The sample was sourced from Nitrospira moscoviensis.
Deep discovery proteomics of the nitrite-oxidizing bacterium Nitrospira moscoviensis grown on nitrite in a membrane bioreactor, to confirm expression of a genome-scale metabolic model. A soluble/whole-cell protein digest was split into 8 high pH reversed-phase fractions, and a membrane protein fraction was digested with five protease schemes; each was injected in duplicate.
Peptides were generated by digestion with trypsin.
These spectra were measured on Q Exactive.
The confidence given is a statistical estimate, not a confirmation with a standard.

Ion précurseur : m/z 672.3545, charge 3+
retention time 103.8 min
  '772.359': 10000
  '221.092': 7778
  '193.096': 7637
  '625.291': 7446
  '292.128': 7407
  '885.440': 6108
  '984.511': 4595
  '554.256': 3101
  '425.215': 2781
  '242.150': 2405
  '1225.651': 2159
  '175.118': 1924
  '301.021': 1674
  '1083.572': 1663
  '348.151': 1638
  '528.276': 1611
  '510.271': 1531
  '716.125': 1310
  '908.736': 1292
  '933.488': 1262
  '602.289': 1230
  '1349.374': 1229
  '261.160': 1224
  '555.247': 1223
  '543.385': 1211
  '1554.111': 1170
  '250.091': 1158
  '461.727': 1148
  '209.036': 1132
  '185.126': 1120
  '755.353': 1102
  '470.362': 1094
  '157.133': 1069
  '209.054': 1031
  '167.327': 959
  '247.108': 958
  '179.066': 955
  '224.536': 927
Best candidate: GYAIGSAGLAAVVLFAEYSR (0.99)
Chemical formula: C93H143N23O27
Precursor error: -5.3 ppm
Bond coverage: 11 of 19
Protein: K(+)-insensitive pyrophosphate-energized proton pump (hppA, A0A0K2GGC2)
Position in protein: 473-492
Organism: Nitrospira moscoviensis
Observed mass: 2014.042 Da
Residues whose order the peaks leave open: G1-Y2, I4-L9, Y18-S19
Annotated peaks: 175.118 -> y1 +R | 425.215 -> y3 +YS | 554.256 -> y4 +E | 625.291 -> y5 +A | 772.359 -> y6 +F | 885.440 -> y7 +L | 984.511 -> y8 +V | 1083.572 -> y9 +V | 1225.651 -> y11 +AA | 221.092 -> b2 +GY | 292.128 -> b3 +A | 602.289 -> b7-H2O | 193.096 -> a2 | 157.133 -> int AI-CO | 185.126 -> int AI | 242.150 -> int AIG | 261.160 -> int LF | 348.151 -> int FAE